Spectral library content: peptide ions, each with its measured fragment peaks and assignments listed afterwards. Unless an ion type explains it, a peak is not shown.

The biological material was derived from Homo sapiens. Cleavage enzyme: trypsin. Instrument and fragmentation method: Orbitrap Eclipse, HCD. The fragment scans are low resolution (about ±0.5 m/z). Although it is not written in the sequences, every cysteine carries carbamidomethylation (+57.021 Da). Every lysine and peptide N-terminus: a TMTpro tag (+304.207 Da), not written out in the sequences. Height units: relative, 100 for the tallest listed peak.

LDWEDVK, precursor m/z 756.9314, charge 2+
390.4	18	a1
418.4	70	b1
434.3	23	y1-NH3
451.5	93	y1
533.4	100	b2
550.5	59	y2
665.6	28	y3
719.5	42	b3
794.6	20	y4
848.5	51	b4
849.5	18	b4 iso1
1062.6	72	b6
1063.7	18	b6 iso1
1095.6	36	y6
Estimated probability: 99%

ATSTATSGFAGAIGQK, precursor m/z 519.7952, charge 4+
376.3	19	b1
451.4	100	y1
452.3	11	y1 iso1
477.4	15	b2
491.3	12	b8++
546.4	25	b3-H2O
562.5	15	y2-NH3
564.4	27	b3
579.5	25	y2
591.4	10	b10-H2O++
619.4	24	y3-NH3
636.5	97	y3
637.4	20	y3 iso1
647.5	34	b4-H2O
665.5	37	b4
736.5	33	b5
749.6	12	y4
877.6	15	y6
981.7	12	b8
Estimated probability: 99%

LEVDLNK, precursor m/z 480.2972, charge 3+
388.4	22	y4-H2O++
390.4	7	a1
418.4	38	b1
419.5	3	b1 iso1
451.4	51	y1
452.3	6	y1 iso1
519.4	9	a2
547.5	90	b2
548.4	33	b2 iso1
565.5	59	y2
566.4	10	y2 iso1
628.5	3	b3-H2O
646.5	17	b3
647.5	4	b3 iso1
661.5	3	y3-NH3
678.5	8	y3
743.5	5	b4-H2O
761.5	100	b4
762.5	23	b4 iso1
776.6	3	y4-NH3
874.6	6	b5
Estimated probability: 99%

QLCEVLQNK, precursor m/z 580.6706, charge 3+
347.4	7	y3++
418.4	45	b4++
433.3	59	b1
451.4	39	y1
546.4	75	b2
547.5	10	b2 iso1
565.4	80	y2
693.5	50	y3
694.6	14	y3 iso1
706.5	40	b3
835.5	100	b4
836.5	13	b4 iso1
934.6	71	b5
1047.7	9	b6
Estimated probability: 99%